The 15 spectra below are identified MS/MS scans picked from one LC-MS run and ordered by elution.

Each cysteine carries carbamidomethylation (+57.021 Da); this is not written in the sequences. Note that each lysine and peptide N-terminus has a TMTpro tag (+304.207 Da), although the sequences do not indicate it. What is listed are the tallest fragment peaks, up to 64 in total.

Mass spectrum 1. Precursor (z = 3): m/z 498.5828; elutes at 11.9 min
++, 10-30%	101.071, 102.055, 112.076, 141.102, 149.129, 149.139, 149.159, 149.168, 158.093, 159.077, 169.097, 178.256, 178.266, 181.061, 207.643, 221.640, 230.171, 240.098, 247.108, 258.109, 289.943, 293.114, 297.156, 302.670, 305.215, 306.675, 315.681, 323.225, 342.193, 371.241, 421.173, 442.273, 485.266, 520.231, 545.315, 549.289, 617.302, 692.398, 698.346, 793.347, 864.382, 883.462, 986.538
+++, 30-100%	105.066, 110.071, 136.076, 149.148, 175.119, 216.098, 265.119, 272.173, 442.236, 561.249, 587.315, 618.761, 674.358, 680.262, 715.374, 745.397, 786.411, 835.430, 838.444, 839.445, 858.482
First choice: HTSALCNACR (confident, 99%)
PTMs: only the fixed ones | Molecular formula: C53[13C]7H101N19[15N]2O19S2 | Calculated mass: 1492.7200 Da | Precursor error: +4.4 ppm | Intensity explained: 17% | Source protein: Talin-2 (Tln2, Q71LX4) | Protein's organism: Mus musculus | Stretches of unproven order: T2-S3, N7-C9
Peak assignments:
- y1, 175.12
- y4, 520.23
- y5, 680.26
- y6, 793.35
- y7, 864.38
- b1, 442.27
- b1^2, 221.64
- b3^2, 315.68
- y1-NH3, 158.09
- b3-H2O^2, 306.68
- b4-H2O^2, 342.19
- imm. H, 110.07
- tag ion, 305.22

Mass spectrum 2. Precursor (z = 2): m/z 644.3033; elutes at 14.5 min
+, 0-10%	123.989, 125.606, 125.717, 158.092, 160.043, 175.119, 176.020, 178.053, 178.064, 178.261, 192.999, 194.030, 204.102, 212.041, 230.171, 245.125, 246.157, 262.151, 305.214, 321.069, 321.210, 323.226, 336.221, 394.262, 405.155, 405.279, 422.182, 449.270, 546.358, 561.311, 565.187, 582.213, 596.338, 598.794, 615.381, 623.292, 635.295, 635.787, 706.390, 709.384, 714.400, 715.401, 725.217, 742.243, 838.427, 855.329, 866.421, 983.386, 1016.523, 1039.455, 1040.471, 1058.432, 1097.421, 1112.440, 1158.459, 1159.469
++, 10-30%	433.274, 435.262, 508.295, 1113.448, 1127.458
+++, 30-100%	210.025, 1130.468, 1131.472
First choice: QICCCSR (confident, 99%)
PTMs: only the fixed ones | Molecular formula: C43[13C]7H87N15[15N]2O16S3 | Calculated mass: 1286.5854 Da | Precursor error: +5.1 ppm | Intensity explained: 17% | Stretches of unproven order: none
Peak assignments:
- y1, 175.12
- y2, 262.15
- y3, 422.18
- y4, 582.21
- y5, 742.24
- y6, 855.33
- b1, 433.27
- b2, 546.36
- b3, 706.39
- b4, 866.42
- y1-NH3, 158.09
- y2-NH3, 245.13
- y3-NH3, 405.16
- y4-NH3, 565.19
- y5-NH3, 725.22
- a1, 405.28
- a4, 838.43
- parent-H2O^2, 635.30
- parent-NH3^2, 635.79
- tag ion, 305.21

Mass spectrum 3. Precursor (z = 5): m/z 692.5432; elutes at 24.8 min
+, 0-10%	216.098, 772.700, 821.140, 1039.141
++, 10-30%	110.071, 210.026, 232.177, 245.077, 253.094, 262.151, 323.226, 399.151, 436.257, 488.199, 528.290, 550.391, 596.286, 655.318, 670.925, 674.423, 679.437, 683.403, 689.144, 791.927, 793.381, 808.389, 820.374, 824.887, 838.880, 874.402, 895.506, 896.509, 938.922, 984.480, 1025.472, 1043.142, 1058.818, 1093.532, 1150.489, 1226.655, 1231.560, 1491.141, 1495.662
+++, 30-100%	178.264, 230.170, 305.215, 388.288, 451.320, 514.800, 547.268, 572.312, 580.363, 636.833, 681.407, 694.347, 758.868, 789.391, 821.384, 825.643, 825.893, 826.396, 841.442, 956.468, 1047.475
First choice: MCKDEDECAEGKHDCTEK (confident, 99%)
PTMs: only the fixed ones | Molecular formula: C117[13C]28H236N30[15N]8O49S4 | Calculated mass: 3457.6728 Da | Precursor error: +2.0 ppm | Intensity explained: 53% | Source protein: Fibrillin-1 (Fbn1, Q61554) | Protein's organism: Mus musculus | Stretches of unproven order: G11-K12
Peak assignments:
- y1, 451.32
- y2, 580.36
- y3, 681.41
- y4, 841.44
- y5, 956.47
- y6, 1093.53
- y6^2, 547.27
- y8^2, 791.93
- y8^3, 528.29
- y14^3, 772.70
- b1, 436.26
- b2, 596.29
- b3^2, 514.80
- b4^2, 572.31
- b5^2, 636.83
- b6^2, 694.35
- b7^2, 758.87
- b8^2, 838.88
- b9^2, 874.40
- b10^2, 938.92
- b12^3, 789.39
- parent-NH3^5, 689.14
- internal DE, 245.08
- internal HD, 253.09
- imm. H, 110.07
- tag ion, 305.22

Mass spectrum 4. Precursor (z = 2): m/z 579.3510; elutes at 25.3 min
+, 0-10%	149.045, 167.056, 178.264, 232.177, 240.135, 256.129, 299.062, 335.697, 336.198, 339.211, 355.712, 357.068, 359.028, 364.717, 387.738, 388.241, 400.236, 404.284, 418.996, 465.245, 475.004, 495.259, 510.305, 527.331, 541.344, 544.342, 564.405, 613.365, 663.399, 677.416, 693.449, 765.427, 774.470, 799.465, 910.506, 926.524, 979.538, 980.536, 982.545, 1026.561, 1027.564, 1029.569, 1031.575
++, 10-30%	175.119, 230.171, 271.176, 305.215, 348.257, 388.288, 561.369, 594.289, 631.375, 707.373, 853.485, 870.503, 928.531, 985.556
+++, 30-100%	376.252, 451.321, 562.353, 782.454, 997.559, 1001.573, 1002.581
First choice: APASPAAIR (confident, 99%)
PTMs: only the fixed ones | Molecular formula: C45[13C]7H89N13[15N]2O14 | Calculated mass: 1156.6889 Da | Precursor error: -1.3 ppm | Intensity explained: 30% | Source protein: Cullin-associated NEDD8-dissociated protein 2 (Cand2, Q6ZQ73) | Protein's organism: Mus musculus | Stretches of unproven order: P2-A3, P5-A6
Peak assignments:
- y1, 175.12
- y5, 527.33
- y8, 782.45
- b1, 376.25
- b3, 544.34
- b4, 631.38
- b6, 799.47
- b7, 870.50
- y2-NH3, 271.18
- y5-NH3, 510.31
- y8-NH3, 765.43
- b4-H2O, 613.37
- a1, 348.26
- internal PAA, 240.14
- internal PAS, 256.13
- internal PASPAA, 495.26
- tag ion, 305.22

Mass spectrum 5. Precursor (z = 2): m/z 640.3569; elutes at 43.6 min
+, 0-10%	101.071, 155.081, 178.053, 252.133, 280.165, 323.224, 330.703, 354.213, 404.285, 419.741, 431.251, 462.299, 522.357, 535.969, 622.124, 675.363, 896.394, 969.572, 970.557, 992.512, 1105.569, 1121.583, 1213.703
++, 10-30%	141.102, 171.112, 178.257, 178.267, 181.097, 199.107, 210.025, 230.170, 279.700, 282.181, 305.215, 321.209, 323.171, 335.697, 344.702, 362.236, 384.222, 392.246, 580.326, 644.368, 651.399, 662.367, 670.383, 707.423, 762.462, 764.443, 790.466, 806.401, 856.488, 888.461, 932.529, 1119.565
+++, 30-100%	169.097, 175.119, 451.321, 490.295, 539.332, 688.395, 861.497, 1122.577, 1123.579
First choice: SPEGMVSLR (fairly confident, 90%)
PTMs: only the fixed ones | Molecular formula: C48[13C]7H95N13[15N]2O17S | Calculated mass: 1278.6927 Da | Precursor error: +5.1 ppm | Intensity explained: 12% | Source protein: Nucleolar protein 6 (Nol6, Q8R5K4) | Protein's organism: Mus musculus | Stretches of unproven order: P2-E3, V6-S7
Peak assignments:
- y1, 175.12
- y6, 662.37
- y8, 888.46
- b1, 392.25
- b4, 675.36
- b5, 806.40
- b7, 992.51
- y6-NH3^2, 323.17
- tag ion, 305.22

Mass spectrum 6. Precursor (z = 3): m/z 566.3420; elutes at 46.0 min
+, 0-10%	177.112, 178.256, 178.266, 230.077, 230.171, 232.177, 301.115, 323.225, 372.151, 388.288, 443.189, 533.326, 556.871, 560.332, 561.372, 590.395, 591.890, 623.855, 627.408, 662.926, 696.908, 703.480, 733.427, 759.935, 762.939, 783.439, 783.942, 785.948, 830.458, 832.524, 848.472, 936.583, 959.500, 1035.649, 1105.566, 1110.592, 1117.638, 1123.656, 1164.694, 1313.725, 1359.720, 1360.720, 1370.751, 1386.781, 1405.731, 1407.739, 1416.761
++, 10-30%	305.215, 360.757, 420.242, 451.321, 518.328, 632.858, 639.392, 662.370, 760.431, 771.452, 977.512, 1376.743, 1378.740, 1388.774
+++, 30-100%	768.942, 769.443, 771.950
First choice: DLEVSEIRK (confident, 99%)
PTMs: only the fixed ones | Molecular formula: C62[13C]14H131N15[15N]4O23 | Calculated mass: 1696.0016 Da | Precursor error: +1.5 ppm | Intensity explained: 24% | Source protein: Titin (Ttn, A2ASS6) | Protein's organism: Mus musculus | Stretches of unproven order: I7-R8
Peak assignments:
- y1, 451.32
- y3^2, 360.76
- y5, 936.58
- y6, 1035.65
- y6^2, 518.33
- y7, 1164.69
- y8^2, 639.39
- b1, 420.24
- b2, 533.33
- b3, 662.37
- b5, 848.47
- b6, 977.51
- b8^2, 623.86
- y2-NH3, 590.40
- y3-NH3, 703.48
- y4-NH3, 832.52
- b5-H2O, 830.46
- b6-H2O, 959.50
- tag ion, 305.22

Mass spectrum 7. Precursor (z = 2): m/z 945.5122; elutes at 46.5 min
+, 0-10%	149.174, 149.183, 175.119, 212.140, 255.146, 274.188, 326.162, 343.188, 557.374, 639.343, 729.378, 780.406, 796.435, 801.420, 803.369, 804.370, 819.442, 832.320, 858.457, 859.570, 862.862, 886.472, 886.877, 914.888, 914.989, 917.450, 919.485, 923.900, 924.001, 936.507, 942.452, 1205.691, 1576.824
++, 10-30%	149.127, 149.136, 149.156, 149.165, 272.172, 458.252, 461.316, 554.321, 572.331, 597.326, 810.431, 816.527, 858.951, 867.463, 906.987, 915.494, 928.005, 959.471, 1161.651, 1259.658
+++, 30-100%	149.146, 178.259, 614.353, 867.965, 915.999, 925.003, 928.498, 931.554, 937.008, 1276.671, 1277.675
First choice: RLIEDTEDWRPR (confident, 99%)
PTMs: only the fixed ones | Molecular formula: C76[13C]7H133N23[15N]2O25 | Calculated mass: 1889.0080 Da | Precursor error: +1.0 ppm | Intensity explained: 33% | Source protein: PDZ and LIM domain protein 5 (Pdlim5, Q8CI51) | Protein's organism: Mus musculus | Stretches of unproven order: L2-E4, T6-E7, W9-R10
Peak assignments:
- y1, 175.12
- y2, 272.17
- y4, 614.35
- y5, 729.38
- y7, 959.47
- b1, 461.32
- b4, 816.53
- b5, 931.55
- b7, 1161.65
- b8, 1276.67
- b11^2, 858.46
- y2-NH3, 255.15
- y4-NH3, 597.33
- y7-NH3, 942.45
- b2-NH3, 557.37
- b10-NH3^2, 801.42
- parent-H2O^2, 936.51
- b8 M+1, 1277.68

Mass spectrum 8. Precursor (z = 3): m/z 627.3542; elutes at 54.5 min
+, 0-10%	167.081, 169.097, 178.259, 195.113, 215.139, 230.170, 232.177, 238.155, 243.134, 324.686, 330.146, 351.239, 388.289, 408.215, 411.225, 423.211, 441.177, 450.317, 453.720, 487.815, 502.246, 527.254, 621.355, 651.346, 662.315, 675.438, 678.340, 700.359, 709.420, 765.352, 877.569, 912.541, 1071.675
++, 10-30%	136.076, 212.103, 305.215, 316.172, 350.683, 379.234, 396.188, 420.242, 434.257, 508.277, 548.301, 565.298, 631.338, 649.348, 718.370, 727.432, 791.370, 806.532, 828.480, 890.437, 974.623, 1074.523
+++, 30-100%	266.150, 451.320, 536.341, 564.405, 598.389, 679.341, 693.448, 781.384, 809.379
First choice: DQTCPPAIELK (confident, 99%)
PTMs: only the fixed ones | Molecular formula: C70[13C]14H140N16[15N]4O25S | Calculated mass: 1879.0370 Da | Precursor error: +2.0 ppm | Intensity explained: 64% | Source protein: Titin (Ttn, A2ASS6) | Protein's organism: Mus musculus | Stretches of unproven order: none
Peak assignments:
- y1, 451.32
- y2, 564.41
- y3, 693.45
- y4, 806.53
- y5, 877.57
- y6, 974.62
- y6^2, 487.82
- y7, 1071.68
- y7^2, 536.34
- b1, 420.24
- b2, 548.30
- b3, 649.35
- b4, 809.38
- b7, 1074.52
- y3-H2O, 675.44
- b3-H2O, 631.34
- b4-H2O, 791.37
- a4, 781.38
- parent-H2O^3, 621.36
- internal PA, 169.10
- internal PP, 195.11
- internal IE-CO, 215.14
- internal IE, 243.13
- internal PPA, 266.15
- internal PPAI, 379.23
- internal PAIE, 411.23
- internal PPAIE, 508.28
- tag ion, 305.22
Apparently also in the isolation window: EMNPNYTEFK, 3+, precursor 627.66. Ions: b2 565.30, y2 598.39, b3 679.34, y3 727.43, y4 828.48, b5 890.44

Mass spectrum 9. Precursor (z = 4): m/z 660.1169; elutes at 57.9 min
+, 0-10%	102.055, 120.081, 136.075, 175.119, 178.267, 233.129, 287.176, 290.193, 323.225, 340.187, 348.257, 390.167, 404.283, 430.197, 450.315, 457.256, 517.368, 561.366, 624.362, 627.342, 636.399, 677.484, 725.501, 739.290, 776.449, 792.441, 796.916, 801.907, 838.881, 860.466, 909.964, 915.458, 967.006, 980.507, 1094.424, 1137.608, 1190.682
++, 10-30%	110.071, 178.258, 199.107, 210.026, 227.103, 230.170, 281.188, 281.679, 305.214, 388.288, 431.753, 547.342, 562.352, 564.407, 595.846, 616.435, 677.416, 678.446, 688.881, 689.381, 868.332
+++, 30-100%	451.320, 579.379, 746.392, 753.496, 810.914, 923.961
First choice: VLVHPPQDGEDEPELVQK (confident, 99%)
PTMs: only the fixed ones | Molecular formula: C105[13C]14H191N25[15N]4O37 | Calculated mass: 2636.4307 Da | Precursor error: +3.0 ppm | Intensity explained: 69% | Source protein: ATP-dependent Clp protease proteolytic subunit, mitochondrial (Clpp, O88696) | Protein's organism: Mus musculus | Stretches of unproven order: P5-D8, P13-E14
Peak assignments:
- y1, 451.32
- y2, 579.38
- y2^2, 290.19
- y3, 678.45
- b1, 404.28
- b2, 517.37
- b3, 616.44
- b4, 753.50
- b8, 1190.68
- b8^2, 595.85
- b9^2, 624.36
- b10^2, 688.88
- b11^2, 746.39
- b12^2, 810.91
- b14^2, 923.96
- b15^2, 980.51
- y2-H2O, 561.37
- y2-NH3, 562.35
- y2-NH3^2, 281.68
- b12-H2O^2, 801.91
- a4, 725.50
- internal EP-CO, 199.11
- internal EP, 227.10
- internal PEL, 340.19
- imm. E, 102.06
- imm. H, 110.07
- tag ion, 305.21
- b10^2 M+1, 689.38

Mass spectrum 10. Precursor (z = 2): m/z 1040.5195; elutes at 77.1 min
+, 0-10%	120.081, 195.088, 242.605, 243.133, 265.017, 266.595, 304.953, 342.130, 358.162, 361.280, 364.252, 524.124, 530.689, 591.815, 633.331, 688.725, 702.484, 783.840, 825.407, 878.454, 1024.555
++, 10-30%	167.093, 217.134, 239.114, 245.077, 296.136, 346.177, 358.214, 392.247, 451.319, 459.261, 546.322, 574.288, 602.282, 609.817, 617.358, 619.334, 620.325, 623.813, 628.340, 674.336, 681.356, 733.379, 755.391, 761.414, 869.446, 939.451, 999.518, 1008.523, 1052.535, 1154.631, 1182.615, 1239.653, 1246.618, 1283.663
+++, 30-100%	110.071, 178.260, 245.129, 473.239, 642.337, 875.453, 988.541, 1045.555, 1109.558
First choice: SM[Oxidation]AASGNLGHTPFLDEL (confident, 99%)
PTMs: oxidation on M2 | Molecular formula: C84[13C]7H143N21[15N]2O30S | Calculated mass: 2079.0267 Da | Precursor error: -1.1 ppm | Intensity explained: 53% | Source protein: Cytochrome b-c1 complex subunit 2, mitochondrial (Uqcrc2, Q9DB77) | Protein's organism: Mus musculus | Stretches of unproven order: M2-A4, S5-G6, P12-L17
Peak assignments:
- y6, 733.38
- b1, 392.25
- b4, 681.36
- b6, 825.41
- b7, 939.45
- b8, 1052.54
- b9, 1109.56
- b10, 1246.62
- b10^2, 623.81
- b11^2, 674.34
- y2-H2O, 243.13
- y3-H2O, 358.16
- b3-CH4SO, 546.32
- b4-CH4SO, 617.36
- b6-CH4SO, 761.41
- b7-CH4SO, 875.45
- b8-CH4SO, 988.54
- b9-CH4SO, 1045.56
- b10-CH4SO, 1182.62
- b11-CH4SO, 1283.66
- a1, 364.25
- parent-CH4SO^2, 1008.52
- internal GHT, 296.14
- internal TPF, 346.18
- internal PFL, 358.21
- internal TPFL, 459.26
- internal PFLD, 473.24
- internal PFLDE, 602.28
- imm. H, 110.07
- imm. F, 120.08

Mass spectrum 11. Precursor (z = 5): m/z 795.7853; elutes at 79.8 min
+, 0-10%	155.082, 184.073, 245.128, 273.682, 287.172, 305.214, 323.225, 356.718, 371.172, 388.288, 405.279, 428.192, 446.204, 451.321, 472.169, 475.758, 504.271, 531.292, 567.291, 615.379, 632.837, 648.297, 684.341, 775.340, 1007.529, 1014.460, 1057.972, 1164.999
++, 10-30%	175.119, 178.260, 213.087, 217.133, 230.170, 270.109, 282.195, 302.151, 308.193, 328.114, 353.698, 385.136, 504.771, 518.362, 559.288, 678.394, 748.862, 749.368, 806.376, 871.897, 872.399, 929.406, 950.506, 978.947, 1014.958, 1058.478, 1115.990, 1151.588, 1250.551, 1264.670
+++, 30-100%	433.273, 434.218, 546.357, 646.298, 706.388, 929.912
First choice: QICPFGSGIIVGPDDSAVDMDECKEPDVCR (confident, 99%)
PTMs: only the fixed ones | Molecular formula: C155[13C]14H270N40[15N]4O57S4 | Calculated mass: 3973.8815 Da | Precursor error: +2.2 ppm | Intensity explained: 77% | Source protein: Fibrillin-1 (Fbn1, Q61554) | Protein's organism: Mus musculus | Stretches of unproven order: P4-F5, S7-G8, I10-D15, C23-K24, P26-D27, V28-C29
Peak assignments:
- y1, 175.12
- y3, 434.22
- y5, 646.30
- y6, 775.34
- y8^2, 684.34
- y9^2, 748.86
- y10^2, 806.38
- y11^2, 871.90
- y12^2, 929.41
- y13^2, 978.95
- y14^2, 1014.46
- y15^2, 1057.97
- b1, 433.27
- b2, 546.36
- b3, 706.39
- b5, 950.51
- b6, 1007.53
- b8, 1151.59
- b9, 1264.67
- a1, 405.28
- a2, 518.36
- a3, 678.39
- internal GP, 155.08
- internal PD, 213.09
- internal PF-CO, 217.13
- internal PF, 245.13
- internal GPD, 270.11
- internal PFG, 302.15
- internal PDD, 328.11
- internal GPDD, 385.14
- internal PFGSG, 446.20
- internal PFGSGI, 559.29
- tag ion, 305.21
- y9^2 M+1, 749.37
- y11^2 M+1, 872.40
- y12^2 M+1, 929.91
- y14^2 M+1, 1014.96
- y15^2 M+1, 1058.48

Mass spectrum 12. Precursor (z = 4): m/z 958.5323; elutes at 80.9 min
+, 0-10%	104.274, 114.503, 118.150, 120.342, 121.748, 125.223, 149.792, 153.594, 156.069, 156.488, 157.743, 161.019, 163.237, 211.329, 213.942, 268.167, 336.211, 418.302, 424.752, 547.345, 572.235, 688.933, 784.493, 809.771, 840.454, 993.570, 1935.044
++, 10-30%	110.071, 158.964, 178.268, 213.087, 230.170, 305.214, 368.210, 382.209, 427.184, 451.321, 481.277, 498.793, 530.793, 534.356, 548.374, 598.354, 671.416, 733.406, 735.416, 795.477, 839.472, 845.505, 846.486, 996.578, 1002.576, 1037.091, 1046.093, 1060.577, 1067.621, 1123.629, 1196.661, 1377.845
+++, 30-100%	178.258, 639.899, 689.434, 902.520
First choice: LEGEIKVPDVDISSPGINVEAPDIHM[Oxidation]K (confident, 99%)
PTMs: oxidation on M26 | Molecular formula: C151[13C]21H283N35[15N]6O53S | Calculated mass: 3830.0957 Da | Precursor error: +1.1 ppm | Intensity explained: 66% | Source protein: AHNAK nucleoprotein (Ahnak, E9Q616) | Protein's organism: Mus musculus | Stretches of unproven order: G3-E4, P8-D9, V10-D11, I12-S13, P15-A21, P22-D23
Peak assignments:
- y1, 451.32
- y2, 598.35
- y3, 735.42
- y3^2, 368.21
- y4^2, 424.75
- y6, 1060.58
- y6^2, 530.79
- b1, 418.30
- b2, 547.35
- b4, 733.41
- b5, 846.49
- b6^2, 639.90
- b7, 1377.85
- b7^2, 689.43
- b9^2, 795.48
- b11^2, 902.52
- b13^2, 1002.58
- b14^2, 1046.09
- y2-CH4SO, 534.36
- y3-CH4SO, 671.42
- y3-CH4SO^2, 336.21
- y6-CH4SO, 996.58
- y6-CH4SO^2, 498.79
- y7-CH4SO, 1067.62
- y8-CH4SO, 1196.66
- b13-H2O^2, 993.57
- b14-H2O^2, 1037.09
- internal PD, 213.09
- internal PGI, 268.17
- internal PGIN, 382.21
- internal PDVD, 427.18
- internal PGINV, 481.28
- imm. H, 110.07
- tag ion, 305.21

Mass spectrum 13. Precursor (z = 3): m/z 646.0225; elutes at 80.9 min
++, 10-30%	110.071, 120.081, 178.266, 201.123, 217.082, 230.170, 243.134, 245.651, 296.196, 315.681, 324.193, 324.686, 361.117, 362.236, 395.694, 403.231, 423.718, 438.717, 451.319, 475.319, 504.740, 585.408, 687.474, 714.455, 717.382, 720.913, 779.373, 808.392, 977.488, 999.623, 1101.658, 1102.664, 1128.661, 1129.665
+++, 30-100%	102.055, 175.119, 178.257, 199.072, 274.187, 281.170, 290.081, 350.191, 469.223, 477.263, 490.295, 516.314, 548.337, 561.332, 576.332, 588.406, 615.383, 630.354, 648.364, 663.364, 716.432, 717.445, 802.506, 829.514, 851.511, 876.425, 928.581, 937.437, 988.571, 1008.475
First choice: GQASCEAVLTVLEVR (confident, 99%)
PTMs: only the fixed ones | Molecular formula: C76[13C]7H143N21[15N]2O27S | Calculated mass: 1935.0420 Da | Precursor error: +1.9 ppm | Intensity explained: 48% | Source protein: Striated muscle-specific serine/threonine-protein kinase (Speg, Q62407) | Protein's organism: Mus musculus | Stretches of unproven order: none
Peak assignments:
- y1, 175.12
- y2, 274.19
- y3, 403.23
- y4, 516.31
- y5, 615.38
- y6, 716.43
- y7, 829.51
- y8, 928.58
- y9, 999.62
- y10, 1128.66
- b1, 362.24
- b2, 490.30
- b3, 561.33
- b4, 648.36
- b5, 808.39
- b6, 937.44
- b7, 1008.48
- b4-H2O, 630.35
- internal TV, 201.12
- internal LE, 243.13
- internal CE, 290.08
- internal CEA, 361.12
- imm. E, 102.06
- y10 M+1, 1129.67

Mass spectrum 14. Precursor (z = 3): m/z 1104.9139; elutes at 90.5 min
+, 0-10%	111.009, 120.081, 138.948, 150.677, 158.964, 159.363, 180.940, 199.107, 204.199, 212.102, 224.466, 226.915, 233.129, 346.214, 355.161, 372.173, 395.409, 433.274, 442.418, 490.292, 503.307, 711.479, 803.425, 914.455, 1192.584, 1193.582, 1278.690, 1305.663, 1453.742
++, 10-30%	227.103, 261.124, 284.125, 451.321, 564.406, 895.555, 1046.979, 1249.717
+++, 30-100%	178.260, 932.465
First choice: GAGPESEPYIFQTPEGVPEQPSFLK (fairly confident, 90%)
PTMs: only the fixed ones | Molecular formula: C140[13C]14H232N30[15N]4O46 | Calculated mass: 3311.7211 Da | Precursor error: -0.4 ppm | Intensity explained: 47% | Source protein: Neural cell adhesion molecule L1-like protein (Chl1, P70232) | Protein's organism: Mus musculus | Stretches of unproven order: G1-A2, P4-S6, P8-Y9, F11-V17, P18-Q20, P21-S22
Peak assignments:
- y1, 451.32
- y2, 564.41
- y3, 711.48
- y5, 895.56
- y8, 1249.72
- b2, 433.27
- b3, 490.29
- b6, 803.43
- b7, 932.47
- b9, 1192.58
- b10, 1305.66
- y6-H2O^2, 503.31
- b7-H2O, 914.46
- internal GPE, 284.13
- internal PEQ, 355.16
- imm. F, 120.08
- b9 M+1, 1193.58

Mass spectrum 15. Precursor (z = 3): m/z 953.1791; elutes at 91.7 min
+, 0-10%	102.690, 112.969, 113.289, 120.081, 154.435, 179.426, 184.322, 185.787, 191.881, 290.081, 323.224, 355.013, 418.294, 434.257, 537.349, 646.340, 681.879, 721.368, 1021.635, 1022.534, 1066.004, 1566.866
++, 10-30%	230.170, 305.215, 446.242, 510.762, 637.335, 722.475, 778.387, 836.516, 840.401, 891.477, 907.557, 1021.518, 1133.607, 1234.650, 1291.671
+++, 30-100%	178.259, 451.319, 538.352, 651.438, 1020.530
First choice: EEGTGIELTGIGSCEIANALSK (confident, 99%)
PTMs: only the fixed ones | Molecular formula: C109[13C]14H207N27[15N]4O43S | Calculated mass: 2856.5036 Da | Precursor error: +4.2 ppm | Intensity explained: 55% | Source protein: Pregnancy zone protein (Pzp, Q61838) | Protein's organism: Mus musculus | Stretches of unproven order: E2-T4, I11-I16
Peak assignments:
- y1, 451.32
- y2, 538.35
- y3, 651.44
- y4, 722.48
- y5, 836.52
- y6, 907.56
- y12, 1566.87
- b1, 434.26
- b4, 721.37
- b5, 778.39
- b6, 891.48
- b7, 1020.53
- b8, 1133.61
- b9, 1234.65
- b10, 1291.67
- internal CE, 290.08
- tag ion, 305.22

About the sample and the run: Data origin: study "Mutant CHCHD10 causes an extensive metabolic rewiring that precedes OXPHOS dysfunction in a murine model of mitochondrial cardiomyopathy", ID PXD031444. organism=Mus musculus. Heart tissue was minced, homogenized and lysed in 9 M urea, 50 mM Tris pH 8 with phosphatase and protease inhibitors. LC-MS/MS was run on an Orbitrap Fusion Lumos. Conditions of this sample: material: heart. Digestion of the proteins employed trypsin. How were the spectra acquired? On Orbitrap Fusion Lumos, using HCD.